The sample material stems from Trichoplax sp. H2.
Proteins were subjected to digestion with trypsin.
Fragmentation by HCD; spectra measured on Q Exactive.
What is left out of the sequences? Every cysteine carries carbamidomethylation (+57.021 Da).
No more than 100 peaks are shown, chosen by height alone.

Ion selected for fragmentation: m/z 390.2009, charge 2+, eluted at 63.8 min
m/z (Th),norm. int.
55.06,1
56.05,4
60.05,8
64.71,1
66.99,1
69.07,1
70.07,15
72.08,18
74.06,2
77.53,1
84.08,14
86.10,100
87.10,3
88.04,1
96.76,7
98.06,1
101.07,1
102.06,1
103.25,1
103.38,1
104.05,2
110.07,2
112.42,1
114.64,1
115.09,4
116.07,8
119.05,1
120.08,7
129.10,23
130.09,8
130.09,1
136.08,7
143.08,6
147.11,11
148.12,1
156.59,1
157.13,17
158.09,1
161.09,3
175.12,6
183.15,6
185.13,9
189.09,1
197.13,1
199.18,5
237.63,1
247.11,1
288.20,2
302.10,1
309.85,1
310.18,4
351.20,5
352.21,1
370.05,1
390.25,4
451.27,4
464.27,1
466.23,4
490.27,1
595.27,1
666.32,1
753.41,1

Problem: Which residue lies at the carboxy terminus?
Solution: Lysine (K).

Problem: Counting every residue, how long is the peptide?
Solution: It contains 7 residues.

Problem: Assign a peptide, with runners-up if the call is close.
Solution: LAEDGFK
ID confidence: 99%

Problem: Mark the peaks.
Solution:
- y1, 147.11
- y3, 351.20
- y4, 466.23
- y5, 595.27
- b2, 185.13
- y1-H2O, 129.10
- y1-NH3, 130.09
- a2, 157.13
- internal EDG, 302.10
- Imm-K-NH3, 84.08
- Imm-L/I, 86.10
- Imm-D, 88.04
- Imm-E, 102.06
- Imm-F, 120.08
- Imm-L/I isotope, 87.10
- y1 isotope, 148.12
- y3 isotope, 352.21

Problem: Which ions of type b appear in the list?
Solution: b2.

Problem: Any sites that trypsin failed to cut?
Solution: None present.

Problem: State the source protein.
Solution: Gamma-glutamyltransferase (TRIADDRAFT_59244, B3S594, Trichoplax adhaerens), residues 168 to 174.